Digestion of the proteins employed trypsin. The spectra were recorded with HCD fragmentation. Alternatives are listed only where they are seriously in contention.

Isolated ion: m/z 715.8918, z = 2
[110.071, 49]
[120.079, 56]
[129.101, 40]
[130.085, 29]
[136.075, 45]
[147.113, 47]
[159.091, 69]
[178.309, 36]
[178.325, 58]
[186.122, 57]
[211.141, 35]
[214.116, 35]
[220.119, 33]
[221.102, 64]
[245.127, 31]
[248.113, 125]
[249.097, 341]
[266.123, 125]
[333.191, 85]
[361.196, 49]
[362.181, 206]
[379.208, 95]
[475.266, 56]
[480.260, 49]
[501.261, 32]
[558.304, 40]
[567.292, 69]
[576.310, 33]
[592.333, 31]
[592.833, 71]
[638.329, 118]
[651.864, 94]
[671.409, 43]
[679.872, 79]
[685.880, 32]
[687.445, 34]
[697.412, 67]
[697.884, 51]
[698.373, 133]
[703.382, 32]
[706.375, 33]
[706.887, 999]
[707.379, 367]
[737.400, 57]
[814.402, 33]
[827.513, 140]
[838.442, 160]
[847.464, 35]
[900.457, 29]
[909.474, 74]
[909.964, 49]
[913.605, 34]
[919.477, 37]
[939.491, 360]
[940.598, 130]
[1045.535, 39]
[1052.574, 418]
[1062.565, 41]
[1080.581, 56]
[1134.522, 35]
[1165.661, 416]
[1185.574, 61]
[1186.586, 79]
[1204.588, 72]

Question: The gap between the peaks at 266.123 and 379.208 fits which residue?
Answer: For a gap of 113.085, the match is leucine or isoleucine (L/I), with residue mass 113.084.

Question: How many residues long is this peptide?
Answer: 12 amino acid residues.

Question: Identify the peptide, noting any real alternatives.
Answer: QHLLTTVASFWK (confidence 99%)

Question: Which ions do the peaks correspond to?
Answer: {"y1": 147.113, "y2": 333.191, "y3": 480.260, "y4": 567.292, "y5": 638.329, "y6": 737.400, "y7": 838.442, "y8": 939.491, "y9": 1052.574, "y10": 1165.661, "y11²⁺": 651.864, "b2": 266.123, "b3": 379.208, "y1-H2O": 129.101, "y1-NH3": 130.085, "b2-H2O": 248.113, "b2-NH3": 249.097, "b3-H2O": 361.196, "b3-NH3": 362.181, "b4-NH3": 475.266, "b5-NH3": 576.310, "b8-NH3": 847.464, "b10-H2O": 1080.581, "precursor-H2O²⁺": 706.887, "precursor-NH3²⁺": 707.379, "immonium H": 110.071, "immonium F": 120.079, "immonium W": 159.091}

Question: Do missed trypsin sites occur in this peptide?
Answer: Count: 0.